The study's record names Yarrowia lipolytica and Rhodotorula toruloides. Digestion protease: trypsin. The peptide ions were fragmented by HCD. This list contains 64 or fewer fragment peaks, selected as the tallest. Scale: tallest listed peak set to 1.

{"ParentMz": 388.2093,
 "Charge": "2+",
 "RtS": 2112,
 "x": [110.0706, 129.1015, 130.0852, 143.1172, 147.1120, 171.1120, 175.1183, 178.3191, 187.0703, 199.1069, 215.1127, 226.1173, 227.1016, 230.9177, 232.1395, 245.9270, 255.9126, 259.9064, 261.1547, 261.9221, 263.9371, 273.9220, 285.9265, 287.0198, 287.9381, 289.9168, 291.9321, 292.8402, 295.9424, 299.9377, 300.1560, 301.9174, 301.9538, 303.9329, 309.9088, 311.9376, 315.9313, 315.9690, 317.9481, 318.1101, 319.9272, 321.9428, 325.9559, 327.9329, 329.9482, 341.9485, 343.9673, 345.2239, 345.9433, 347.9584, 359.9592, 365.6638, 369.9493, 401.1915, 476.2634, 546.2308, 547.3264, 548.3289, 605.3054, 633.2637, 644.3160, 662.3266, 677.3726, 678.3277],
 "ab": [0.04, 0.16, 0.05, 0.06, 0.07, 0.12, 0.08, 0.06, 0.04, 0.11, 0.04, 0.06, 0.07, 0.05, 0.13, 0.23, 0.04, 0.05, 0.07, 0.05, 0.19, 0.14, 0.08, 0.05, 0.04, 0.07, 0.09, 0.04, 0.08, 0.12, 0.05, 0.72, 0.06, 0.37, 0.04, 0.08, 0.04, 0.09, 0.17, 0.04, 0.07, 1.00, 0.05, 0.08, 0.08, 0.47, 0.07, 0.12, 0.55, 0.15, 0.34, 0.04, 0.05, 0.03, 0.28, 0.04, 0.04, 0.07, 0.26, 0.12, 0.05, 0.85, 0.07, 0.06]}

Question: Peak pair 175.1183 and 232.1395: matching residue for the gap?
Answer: The spacing comes out at 57.0212. That corresponds to glycine (G), residue mass 57.0215.

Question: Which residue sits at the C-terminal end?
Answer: The residue is arginine (R).

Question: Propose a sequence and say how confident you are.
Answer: LGEMIGR
Match probability: 99%

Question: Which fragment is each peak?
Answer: 175.12: y1; 232.14: y2; 345.22: y3; 476.26: y4; 605.31: y5; 662.33: y6; 171.11: b2; 300.16: b3; 215.11: y2-NH3; 644.32: y6-H2O; 143.12: a2; 318.11: internal-GEM

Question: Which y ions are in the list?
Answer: y1, y2, y3, y4, y5 and y6.

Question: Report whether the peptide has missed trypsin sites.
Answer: Zero.

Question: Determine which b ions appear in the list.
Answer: b2 and b3.